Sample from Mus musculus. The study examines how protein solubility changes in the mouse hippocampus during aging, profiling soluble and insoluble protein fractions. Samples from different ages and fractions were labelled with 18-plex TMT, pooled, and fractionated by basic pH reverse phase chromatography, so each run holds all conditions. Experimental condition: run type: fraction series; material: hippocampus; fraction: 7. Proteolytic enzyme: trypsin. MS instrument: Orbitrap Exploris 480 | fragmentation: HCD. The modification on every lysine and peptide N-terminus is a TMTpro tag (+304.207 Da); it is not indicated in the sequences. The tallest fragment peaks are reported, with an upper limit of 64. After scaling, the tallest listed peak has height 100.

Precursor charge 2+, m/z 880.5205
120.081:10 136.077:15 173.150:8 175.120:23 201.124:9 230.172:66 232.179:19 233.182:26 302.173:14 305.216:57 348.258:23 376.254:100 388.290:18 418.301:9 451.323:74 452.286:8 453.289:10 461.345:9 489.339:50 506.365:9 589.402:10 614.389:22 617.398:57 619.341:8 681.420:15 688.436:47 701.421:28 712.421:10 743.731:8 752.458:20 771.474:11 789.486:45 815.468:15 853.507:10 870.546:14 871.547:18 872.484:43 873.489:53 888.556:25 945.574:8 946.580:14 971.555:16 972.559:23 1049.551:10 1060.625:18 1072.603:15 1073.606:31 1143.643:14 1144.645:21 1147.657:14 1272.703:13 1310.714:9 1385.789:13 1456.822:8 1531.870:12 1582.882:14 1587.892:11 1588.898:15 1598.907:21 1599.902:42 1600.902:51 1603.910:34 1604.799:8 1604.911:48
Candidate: ALQATVGNSYK
P(correct): 0.99
Mods: only the fixed ones; Chemical formula: C66[13C]14H132N16[15N]4O23; Calculated monoisotopic mass: 1759.0125 Da; Error: +7.9 ppm; Matched intensity: 47%; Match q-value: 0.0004; Observed mass: 1759.026 Da; Order not fixed by the main ion series: none
Annotated peaks: 136.08 [Imm-Y], 201.12 [internal TV], 305.22 [tag ion], 348.26 [a_1], 376.25 [b_1], 451.32 [y_1], 461.35 [a_2], 489.34 [b_2], 589.40 [a_3], 614.39 [y_2], 617.40 [b_3], 688.44 [b_4], 701.42 [y_3], 771.47 [b_5-H2O], 789.49 [b_5], 815.47 [y_4], 870.55 [b_6-H2O], 872.48 [y_5], 888.56 [b_6], 945.57 [b_7], 971.56 [y_6], 1072.60 [y_7], 1143.64 [y_8]